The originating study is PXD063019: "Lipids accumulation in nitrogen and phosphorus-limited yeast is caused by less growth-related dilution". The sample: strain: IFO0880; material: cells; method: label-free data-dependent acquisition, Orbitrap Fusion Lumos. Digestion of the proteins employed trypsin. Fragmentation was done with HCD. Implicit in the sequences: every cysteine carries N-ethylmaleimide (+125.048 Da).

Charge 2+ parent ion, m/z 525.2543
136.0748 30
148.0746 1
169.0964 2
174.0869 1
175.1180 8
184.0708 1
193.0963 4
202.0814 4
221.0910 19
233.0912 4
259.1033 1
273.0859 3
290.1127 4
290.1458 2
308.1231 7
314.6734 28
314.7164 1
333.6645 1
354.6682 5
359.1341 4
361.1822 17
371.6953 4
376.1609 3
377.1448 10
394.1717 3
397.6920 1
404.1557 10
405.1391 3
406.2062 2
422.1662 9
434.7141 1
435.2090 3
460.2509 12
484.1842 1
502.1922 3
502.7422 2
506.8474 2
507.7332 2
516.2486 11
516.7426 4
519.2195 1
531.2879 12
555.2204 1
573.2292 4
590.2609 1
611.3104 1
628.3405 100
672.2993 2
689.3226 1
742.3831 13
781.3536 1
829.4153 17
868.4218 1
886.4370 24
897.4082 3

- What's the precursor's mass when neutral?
  Neutral mass = 2 × (m/z − 1.00728) = 1048.494 Da.

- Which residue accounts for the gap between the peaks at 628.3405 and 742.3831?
  Delta = 114.0426; match: asparagine (N) (residue mass 114.0429).

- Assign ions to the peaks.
  628.3405: y6+
136.0748: immonium Y
314.6734: y6++
886.4370: y9+
221.0910: b2+
829.4153: y8+
361.1822: y3+
742.3831: y7+
460.2509: y4+
531.2879: y5+
516.2486: precursor-H2O++
404.1557: b4-H2O+
422.1662: b4+
175.1180: y1+
308.1231: b3+
516.7426: precursor-NH3++
193.0963: a2+
202.0814: int. SN
573.2292: b6-NH3+
371.6953: y7++
290.1127: b3-H2O+
394.1717: a4+
405.1391: b4-NH3+
502.1922: b5-NH3+
435.2090: y9-NH3++
406.2062: y8-H2O++
290.1458: y2+
169.0964: int. PA
672.2993: b7-NH3+
434.7141: y9-H2O++
259.1033: int. GSN
184.0708: int. SN-H2O
689.3226: b7+
868.4218: y9-H2O+
611.3104: y6-NH3+
174.0869: int. SN-CO
590.2609: b6+
519.2195: b5+

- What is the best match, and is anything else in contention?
  #1 YGSNPAVADR (prob. 0.99)